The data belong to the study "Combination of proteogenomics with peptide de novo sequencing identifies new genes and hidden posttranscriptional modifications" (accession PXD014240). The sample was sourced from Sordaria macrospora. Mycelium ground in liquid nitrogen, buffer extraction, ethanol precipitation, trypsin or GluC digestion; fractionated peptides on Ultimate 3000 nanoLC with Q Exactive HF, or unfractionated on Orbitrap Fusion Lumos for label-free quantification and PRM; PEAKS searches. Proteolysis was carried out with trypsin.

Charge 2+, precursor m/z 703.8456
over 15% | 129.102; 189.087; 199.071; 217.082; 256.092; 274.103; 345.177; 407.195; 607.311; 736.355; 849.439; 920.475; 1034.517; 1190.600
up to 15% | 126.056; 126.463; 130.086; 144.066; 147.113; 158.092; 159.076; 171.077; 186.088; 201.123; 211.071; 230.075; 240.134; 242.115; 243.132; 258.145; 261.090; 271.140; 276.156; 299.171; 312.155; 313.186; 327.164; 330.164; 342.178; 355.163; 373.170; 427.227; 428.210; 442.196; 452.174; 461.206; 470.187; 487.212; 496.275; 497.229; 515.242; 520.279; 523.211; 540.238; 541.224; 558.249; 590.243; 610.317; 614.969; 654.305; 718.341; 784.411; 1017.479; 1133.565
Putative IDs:
1) DTGVNAIESLMEK (99%)
Modified residues: none
Elemental formula: C58H99N15O23S
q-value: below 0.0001
Protein's organism: Sordaria macrospora
Precursor neutral mass: 1405.677 Da
Residues whose order the peaks leave open: D1-T2
Peak identities:
mz,ion
129.102,y1-H2O
130.086,y1-NH3
147.113,y1
158.092,internal NA-CO
159.076,internal TG
186.088,internal NA
189.087,a2
199.071,b2-H2O
201.123,internal SL
217.082,b2
243.132,internal IE
256.092,b3-H2O
258.145,y2-H2O
261.090,internal ME
271.140,internal GVN
274.103,b3
276.156,y2
299.171,internal NAI
312.155,internal IES-H2O
330.164,internal IES
342.178,internal GVNA
345.177,a4
355.163,b4-H2O
373.170,b4
407.195,y3
428.210,internal NAIE
461.206,internal ESLM
470.187,b5-NH3
487.212,b5
520.279,y4
540.238,b6-H2O
541.224,b6-NH3
558.249,b6
607.311,y5
654.305,b7-NH3
718.341,y6-H2O
736.355,y6
849.439,y7
920.475,y8
1017.479,y9-NH3
1034.517,y9
1190.600,y11